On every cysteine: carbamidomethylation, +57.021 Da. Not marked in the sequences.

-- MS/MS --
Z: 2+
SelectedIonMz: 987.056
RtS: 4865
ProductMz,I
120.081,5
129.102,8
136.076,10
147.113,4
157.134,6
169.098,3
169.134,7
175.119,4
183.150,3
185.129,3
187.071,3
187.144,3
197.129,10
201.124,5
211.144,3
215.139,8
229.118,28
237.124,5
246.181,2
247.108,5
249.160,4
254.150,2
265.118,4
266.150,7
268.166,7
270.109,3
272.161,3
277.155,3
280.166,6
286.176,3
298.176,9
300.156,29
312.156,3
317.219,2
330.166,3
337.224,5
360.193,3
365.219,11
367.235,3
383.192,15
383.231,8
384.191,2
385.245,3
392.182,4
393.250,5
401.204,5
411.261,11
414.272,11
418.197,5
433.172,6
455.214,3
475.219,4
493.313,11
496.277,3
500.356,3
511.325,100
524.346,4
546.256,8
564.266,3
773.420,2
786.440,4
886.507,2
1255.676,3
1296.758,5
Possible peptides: {"IDAITYPVTLIFDPPAVK": "fairly confident", "IDATIYPVTLIFDPPAVK": "doubtful"}
These differ by one swap of neighbours.
PTMs: none
Chemical formula: C95H149N19O26
Theoretical neutral mass: 1972.0921 Da
Matched intensity: 74%
Bonds covered: 10 of 17
Observed mass: 1972.097 Da
Order not fixed by the main ion series: I1-D2, I4-Y6, P7-L10, F12-D13
Assigned peaks (best match): [(120.081, "immonium F"), (129.102, "y1-H2O+"), (136.076, "immonium Y"), (147.113, "y1+"), (157.134, "int. AI-CO"), (169.098, "int. PA"), (169.134, "int. PV-CO"), (185.129, "int. AI"), (187.071, "int. DA"), (187.144, "int. IT-CO"), (197.129, "int. PV"), (201.124, "a2+"), (215.139, "int. IT"), (229.118, "b2+"), (237.124, "int. TY-CO"), (246.181, "y2+"), (247.108, "int. TY-H2O"), (265.118, "int. TY"), (266.150, "int. PPA"), (268.166, "int. PAV"), (272.161, "a3+"), (280.166, "int. PVT-H2O"), (286.176, "int. AIT"), (298.176, "int. PVT"), (300.156, "b3+"), (317.219, "y3+"), (360.193, "int. YPV"), (365.219, "int. PPAV"), (401.204, "int. DAIT"), (411.261, "int. PVTL"), (414.272, "y4+"), (496.277, "b5-H2O+"), (511.325, "y5+"), (524.346, "int. PVTLI"), (773.420, "y7+"), (886.507, "y8+"), (1296.758, "y12+")]

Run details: The specimen is from Treponema denticola ATCC 35405. Recorded for this sample: strain: ATCC 35405. Peptides were generated by digestion with trypsin. Fragmentation by HCD; spectra measured on Q Exactive.